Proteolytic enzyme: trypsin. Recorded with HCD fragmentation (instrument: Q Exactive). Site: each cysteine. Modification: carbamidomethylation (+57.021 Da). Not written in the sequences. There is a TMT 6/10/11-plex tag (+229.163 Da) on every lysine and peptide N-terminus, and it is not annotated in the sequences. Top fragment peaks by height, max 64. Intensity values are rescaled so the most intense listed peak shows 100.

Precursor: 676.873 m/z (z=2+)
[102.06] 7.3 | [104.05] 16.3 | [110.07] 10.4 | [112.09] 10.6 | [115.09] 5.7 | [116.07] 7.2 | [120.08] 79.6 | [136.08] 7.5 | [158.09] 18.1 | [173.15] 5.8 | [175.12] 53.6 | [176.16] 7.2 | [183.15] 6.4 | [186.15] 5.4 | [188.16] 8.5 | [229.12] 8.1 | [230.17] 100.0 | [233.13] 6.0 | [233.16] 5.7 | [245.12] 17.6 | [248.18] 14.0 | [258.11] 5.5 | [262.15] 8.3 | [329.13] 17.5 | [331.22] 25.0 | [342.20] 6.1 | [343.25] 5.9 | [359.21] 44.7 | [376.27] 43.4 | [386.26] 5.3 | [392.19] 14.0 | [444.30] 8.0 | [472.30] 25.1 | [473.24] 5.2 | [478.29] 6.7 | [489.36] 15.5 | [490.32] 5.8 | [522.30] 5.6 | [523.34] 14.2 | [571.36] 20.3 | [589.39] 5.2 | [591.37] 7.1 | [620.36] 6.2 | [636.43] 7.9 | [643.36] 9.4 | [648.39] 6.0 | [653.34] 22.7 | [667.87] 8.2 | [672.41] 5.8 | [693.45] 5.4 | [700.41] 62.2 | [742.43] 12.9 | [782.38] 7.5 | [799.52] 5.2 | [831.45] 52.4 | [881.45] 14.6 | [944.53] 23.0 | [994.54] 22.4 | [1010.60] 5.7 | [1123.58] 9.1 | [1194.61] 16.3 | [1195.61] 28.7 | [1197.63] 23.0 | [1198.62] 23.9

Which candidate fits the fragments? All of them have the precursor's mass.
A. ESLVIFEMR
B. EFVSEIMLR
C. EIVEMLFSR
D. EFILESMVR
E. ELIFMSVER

Option C: EIVEMLFSR.

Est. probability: 99%
Assigned peaks:
102.06,imm. E
104.05,imm. M
112.09,imm. R-NH3
120.08,imm. F
158.09,y1-NH3
175.12,y1
229.12,VE internal
230.17,cleaved tag
245.12,y2-NH3
262.15,y2
331.22,a1
342.20,IVE internal
359.21,b1
392.19,y3-NH3
444.30,a2
472.30,b2
473.24,IVEM internal
522.30,y4
571.36,b3
653.34,y5
667.87,parent-H2O++
672.41,a4
700.41,b4
782.38,y6
831.45,b5
881.45,y7
944.53,b6
994.54,y8